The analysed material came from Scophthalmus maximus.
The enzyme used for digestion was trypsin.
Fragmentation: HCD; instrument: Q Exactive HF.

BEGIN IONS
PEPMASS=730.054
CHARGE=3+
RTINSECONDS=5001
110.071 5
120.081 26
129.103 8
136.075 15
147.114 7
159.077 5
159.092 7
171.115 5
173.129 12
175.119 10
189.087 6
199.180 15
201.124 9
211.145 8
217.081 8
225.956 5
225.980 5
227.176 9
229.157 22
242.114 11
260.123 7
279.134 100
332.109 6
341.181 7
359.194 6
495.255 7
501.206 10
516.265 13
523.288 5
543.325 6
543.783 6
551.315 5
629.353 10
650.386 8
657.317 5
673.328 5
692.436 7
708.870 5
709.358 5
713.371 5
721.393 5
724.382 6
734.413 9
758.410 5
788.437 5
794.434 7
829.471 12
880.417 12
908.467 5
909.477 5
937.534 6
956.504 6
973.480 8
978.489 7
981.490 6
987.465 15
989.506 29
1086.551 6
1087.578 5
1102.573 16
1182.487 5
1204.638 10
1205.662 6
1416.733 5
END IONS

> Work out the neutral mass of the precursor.
The expression (m/z − 1.00728) × 3 evaluates to 2187.140 Da.

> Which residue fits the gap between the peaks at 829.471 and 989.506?
Gap: 160.035 | Match: cysteine (C) with carbamidomethylation | Residue mass: 160.031

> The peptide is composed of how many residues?
It has 19 residues.

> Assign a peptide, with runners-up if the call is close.
LIM[+15.9949]NNAVSNIIC[+57.0215]SLIFGHR [0.99]

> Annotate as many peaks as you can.
immonium H = 110.07; immonium F = 120.08; y1 = 175.12; a2 = 199.18; b2 = 227.18; y8^2 = 495.26; y4 = 516.27; y5 = 629.35; b6 = 673.33; y12^2 = 708.87; prec-NH3^3 = 724.38; y13^2 = 758.41; y7 = 829.47; b9-CH4SO = 909.48; b9 = 973.48; y17^2 = 981.49; y8 = 989.51; b10 = 1086.55; y9 = 1102.57; y12 = 1416.73

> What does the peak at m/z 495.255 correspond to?
For m/z 495.255, the assignment is y8^2: the last 8 residues (CSLIFGHR), charge 2+.

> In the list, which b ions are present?
b2, b6, b9 and b10.